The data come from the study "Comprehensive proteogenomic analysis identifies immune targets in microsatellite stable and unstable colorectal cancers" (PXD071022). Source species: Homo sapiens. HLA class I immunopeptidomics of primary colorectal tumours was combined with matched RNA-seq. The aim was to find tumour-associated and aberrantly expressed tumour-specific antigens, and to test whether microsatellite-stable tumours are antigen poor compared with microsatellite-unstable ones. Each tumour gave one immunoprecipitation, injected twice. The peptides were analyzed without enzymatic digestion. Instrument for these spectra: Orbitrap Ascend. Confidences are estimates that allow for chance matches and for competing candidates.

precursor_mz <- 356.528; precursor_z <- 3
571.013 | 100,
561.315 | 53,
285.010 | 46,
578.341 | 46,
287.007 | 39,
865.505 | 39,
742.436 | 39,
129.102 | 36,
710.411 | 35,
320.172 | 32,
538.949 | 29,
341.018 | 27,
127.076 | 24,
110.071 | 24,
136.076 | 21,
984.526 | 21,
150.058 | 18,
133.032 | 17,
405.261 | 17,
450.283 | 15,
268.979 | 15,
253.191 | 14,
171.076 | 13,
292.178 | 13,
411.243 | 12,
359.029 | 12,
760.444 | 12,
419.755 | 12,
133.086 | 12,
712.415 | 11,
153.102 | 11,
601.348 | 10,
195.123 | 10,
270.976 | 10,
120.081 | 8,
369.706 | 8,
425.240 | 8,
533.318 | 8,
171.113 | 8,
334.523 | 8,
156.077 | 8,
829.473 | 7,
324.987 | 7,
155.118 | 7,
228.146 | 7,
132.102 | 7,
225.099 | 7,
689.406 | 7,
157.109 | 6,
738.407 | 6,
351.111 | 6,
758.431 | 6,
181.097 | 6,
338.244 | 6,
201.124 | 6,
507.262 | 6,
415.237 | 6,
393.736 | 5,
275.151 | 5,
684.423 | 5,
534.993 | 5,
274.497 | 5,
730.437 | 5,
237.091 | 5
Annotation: Y immonium (136.076), y1 (150.058), y2 (237.091), a2 (292.178), b2 (320.172), a3 (405.261), y5 (507.262), a4 (533.318), b4 (561.315), b5 (689.406), b6-H2O (742.436), b6 (760.444)
Assignment: RYLQKAASM
Confidence in the match: 99%
PTMs: none; Explained intensity: 22%; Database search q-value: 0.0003; Protein match: Protein sel-1 homolog 1 (SEL1L, Q9UBV2); Location: 208-216; Protein's organism: Homo sapiens; Stretches of unproven order: R1-Y2, L3-Q4